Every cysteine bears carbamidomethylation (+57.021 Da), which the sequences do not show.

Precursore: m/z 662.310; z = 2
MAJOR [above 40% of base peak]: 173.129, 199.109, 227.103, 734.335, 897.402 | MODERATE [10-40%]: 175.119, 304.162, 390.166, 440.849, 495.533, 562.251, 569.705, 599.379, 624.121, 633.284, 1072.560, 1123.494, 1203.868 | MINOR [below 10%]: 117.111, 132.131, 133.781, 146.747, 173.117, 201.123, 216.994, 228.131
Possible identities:
* SIPEYTAEEER (99%)
Calculated monoisotopic mass: 1322.5990 Da
Protein: Protein prune homolog 2 (PRUNE2, Q8WUY3)
Species: Homo sapiens
Measured neutral mass: 1322.605 Da
Order taken from the database: S1-I2, P3-E4
Fragment annotation:
mz,ion
175.119,y1
304.162,y2
562.251,y4
633.284,y5
734.335,y6
897.402,y7
1123.494,y9
201.123,b2
173.129,a2
199.109,int(PE-CO)
227.103,int(PE)
390.166,int(PEY)

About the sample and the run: Sample source (organism): Homo sapiens. Method used for fragmentation: HCD.